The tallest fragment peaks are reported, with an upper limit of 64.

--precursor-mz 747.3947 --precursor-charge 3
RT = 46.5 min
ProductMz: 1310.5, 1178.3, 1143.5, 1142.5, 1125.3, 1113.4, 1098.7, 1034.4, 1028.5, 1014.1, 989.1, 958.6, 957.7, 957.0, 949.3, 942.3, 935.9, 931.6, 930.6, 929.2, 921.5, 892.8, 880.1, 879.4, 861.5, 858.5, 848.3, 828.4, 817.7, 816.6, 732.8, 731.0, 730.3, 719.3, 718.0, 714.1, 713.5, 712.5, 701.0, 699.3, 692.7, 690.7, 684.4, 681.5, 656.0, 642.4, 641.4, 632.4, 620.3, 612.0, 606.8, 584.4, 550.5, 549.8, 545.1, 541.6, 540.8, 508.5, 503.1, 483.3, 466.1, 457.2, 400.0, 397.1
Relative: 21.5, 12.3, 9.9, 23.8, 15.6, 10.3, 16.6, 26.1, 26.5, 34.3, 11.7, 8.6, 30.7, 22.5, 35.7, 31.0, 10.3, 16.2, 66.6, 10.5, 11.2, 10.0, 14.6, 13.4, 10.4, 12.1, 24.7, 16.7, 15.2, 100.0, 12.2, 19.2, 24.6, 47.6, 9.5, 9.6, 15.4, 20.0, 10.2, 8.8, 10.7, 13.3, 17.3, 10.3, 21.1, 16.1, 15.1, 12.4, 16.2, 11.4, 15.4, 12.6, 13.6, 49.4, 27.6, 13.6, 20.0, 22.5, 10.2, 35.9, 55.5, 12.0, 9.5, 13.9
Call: NVIGVTM[+15.9949]LLANPANPSSPTTAR
Estimated probability: 99%
Lower-ranked matches: -
Mods: oxidation on M7
Formula: C95H162N28O32S
Intensity explained: 53%
Backbone bonds with an ion: 15 of 21
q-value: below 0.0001
Order taken from the database: N1-V2, M7-L8, P18-R22
Ions assigned: 466.1 is y9++ or b5-NH3; 483.3 is b5; 545.1 is y5; 549.8 is y11++; 584.4 is b6; 606.8 is y12++; 620.3 is b12++; 632.4 is y6; 642.4 is y13++; 656.0 is b13++; 699.3 is y14++; 719.3 is y7; 816.6 is y8; 817.7 is y8 isotope; 879.4 is y17++; 929.2 is y18++; 930.6 is y9; 931.6 is y9 isotope; 957.7 is y19++; 989.1 is b20-H2O++; 1014.1 is y20++; 1028.5 is b10; 1098.7 is y11; 1142.5 is b11; 1143.5 is b11 isotope

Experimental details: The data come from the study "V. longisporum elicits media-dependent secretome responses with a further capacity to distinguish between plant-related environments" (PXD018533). The origin of the sample is Verticillium longisporum. Sample details: strain: Vl43; material: culture supernatant (exoproteome); medium: simulated xylem medium; time: 4 days in test medium after 4 days pre-culture. Digested with trypsin. Run on LTQ Orbitrap Velos, fragmented with CID. Fragments were measured at unit resolution, so match them within 0.5 m/z.